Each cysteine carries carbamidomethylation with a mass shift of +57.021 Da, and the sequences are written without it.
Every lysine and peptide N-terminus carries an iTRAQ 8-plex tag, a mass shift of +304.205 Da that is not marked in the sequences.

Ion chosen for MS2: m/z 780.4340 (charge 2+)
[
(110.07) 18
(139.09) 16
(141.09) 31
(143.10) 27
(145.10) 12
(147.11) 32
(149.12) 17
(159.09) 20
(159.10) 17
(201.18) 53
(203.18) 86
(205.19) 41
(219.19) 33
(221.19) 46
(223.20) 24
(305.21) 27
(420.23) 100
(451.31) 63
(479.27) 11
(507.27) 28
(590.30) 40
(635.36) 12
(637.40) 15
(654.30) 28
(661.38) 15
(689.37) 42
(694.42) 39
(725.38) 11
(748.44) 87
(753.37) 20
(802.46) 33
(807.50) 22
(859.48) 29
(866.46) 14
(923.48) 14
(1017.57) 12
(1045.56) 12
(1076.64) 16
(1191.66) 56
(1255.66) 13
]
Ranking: {"DSM[Oxidation]VLGWK": "99%"}
Modifications: oxidation on M3 | Chemical formula: C56[13C]14H114N16[15N]2O19S | Theoretical neutral mass: 1558.8639 Da | Mass error: -6.7 ppm | Cleavages seen: 7 of 7 | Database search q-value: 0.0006 | Measured neutral mass: 1558.853 Da | Order taken from the database: none
Peak labels: 420.23 -> b1 | 748.44 -> p-CH4SO++ | 451.31 -> y1 | 689.37 -> b4-CH4SO | 590.30 -> b3-CH4SO | 694.42 -> y3 | 802.46 -> b5-CH4SO | 859.48 -> b6-CH4SO | 654.30 -> b3 | 507.27 -> b2 | 807.50 -> y4 | 159.09 -> Imm-W | 753.37 -> b4 | 1076.64 -> y7-CH4SO | 637.40 -> y2 | 923.48 -> b6 | 866.46 -> b5 | 1045.56 -> b7-CH4SO | 725.38 -> a4 | 479.27 -> a2

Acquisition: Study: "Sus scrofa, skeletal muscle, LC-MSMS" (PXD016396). Sample species: Sus scrofa domesticus. Protease: trypsin. Instrument: Orbitrap Fusion, HCD.